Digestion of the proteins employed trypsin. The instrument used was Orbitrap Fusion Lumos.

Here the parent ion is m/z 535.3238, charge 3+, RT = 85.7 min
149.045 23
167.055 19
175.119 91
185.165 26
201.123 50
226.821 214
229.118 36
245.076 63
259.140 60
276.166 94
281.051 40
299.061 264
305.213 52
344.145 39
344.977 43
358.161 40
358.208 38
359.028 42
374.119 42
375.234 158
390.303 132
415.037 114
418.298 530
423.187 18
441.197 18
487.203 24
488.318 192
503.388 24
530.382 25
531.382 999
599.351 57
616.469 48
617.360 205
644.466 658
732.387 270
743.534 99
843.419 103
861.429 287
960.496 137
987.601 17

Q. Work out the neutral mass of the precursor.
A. Applying (m/z − 1.00728) × 3 yields 1602.950 Da.

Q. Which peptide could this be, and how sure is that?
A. [TMTpro]-ILIVEDELVTR 0.99

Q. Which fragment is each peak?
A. {"y1": 175.119, "y2": 276.166, "y3": 375.234, "y4": 488.318, "y5": 617.360, "y6": 732.387, "y7": 861.429, "y8": 960.496, "b1": 418.298, "b2": 531.382, "b3": 644.466, "b4": 743.534, "b6": 987.601, "y2-NH3": 259.140, "y3-NH3": 358.208, "y5-H2O": 599.351, "y7-H2O": 843.419, "a1": 390.303, "a2": 503.388, "a3": 616.469, "internal-VT": 201.123, "internal-VE": 229.118, "internal-ED": 245.076, "internal-VED": 344.145, "internal-DEL": 358.161, "internal-EDE": 374.119, "internal-EDEL": 487.203, "cleaved tag": 305.213}

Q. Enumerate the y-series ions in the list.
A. y1, y2, y3, y4, y5, y6, y7 and y8.

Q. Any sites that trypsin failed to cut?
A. Zero missed sites.

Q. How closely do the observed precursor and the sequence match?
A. We calculate m/z 535.3245, so the error is -1.3 ppm.